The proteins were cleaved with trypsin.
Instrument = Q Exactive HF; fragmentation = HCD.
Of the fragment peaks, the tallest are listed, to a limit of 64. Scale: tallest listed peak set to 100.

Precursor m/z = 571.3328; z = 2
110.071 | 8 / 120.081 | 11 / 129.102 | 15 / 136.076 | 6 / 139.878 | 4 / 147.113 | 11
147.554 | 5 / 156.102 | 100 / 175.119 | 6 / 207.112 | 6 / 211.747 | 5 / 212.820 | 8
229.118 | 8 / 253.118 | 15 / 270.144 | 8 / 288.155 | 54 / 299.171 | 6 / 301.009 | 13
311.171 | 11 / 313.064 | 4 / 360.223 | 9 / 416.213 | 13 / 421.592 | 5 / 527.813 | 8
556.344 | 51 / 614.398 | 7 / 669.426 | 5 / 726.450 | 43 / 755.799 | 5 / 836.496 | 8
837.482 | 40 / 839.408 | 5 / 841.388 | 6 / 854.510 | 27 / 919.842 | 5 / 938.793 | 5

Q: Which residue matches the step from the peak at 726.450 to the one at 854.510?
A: The gap equals 128.060 and corresponds to glutamine (Q), which has a residue mass of 128.059.

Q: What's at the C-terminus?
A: K (lysine).

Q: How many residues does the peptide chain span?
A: Number of residues: 10.

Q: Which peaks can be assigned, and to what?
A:
- 147.113: y1 +K
- 360.223: y3 +NV
- 556.344: y5 +PV
- 669.426: y6 +L
- 726.450: y7 +G
- 854.510: y8 +Q
- 527.813: y9^2 +K[+72.0211]
- 288.155: b2 +SK[+72.0211]
- 416.213: b3 +Q
- 129.102: y1-18
- 837.482: y8-17
- 270.144: b2-18
- 299.171: internal QGL
- 311.171: internal PVN

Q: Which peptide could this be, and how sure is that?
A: {"SK[+72.0211]QGLPVNVK": "90%"}

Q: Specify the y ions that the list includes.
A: y1, y3, y5, y6, y7, y8 and y9.

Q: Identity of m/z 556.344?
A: m/z 556.344, ion y5, the last 5 residues (PVNVK), charge 1+.

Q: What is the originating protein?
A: Cytosolic non-specific dipeptidase (LOC113203520, A0A6J1S5L1, Frankliniella occidentalis), residues 153 to 162 (shared; other genes: 1).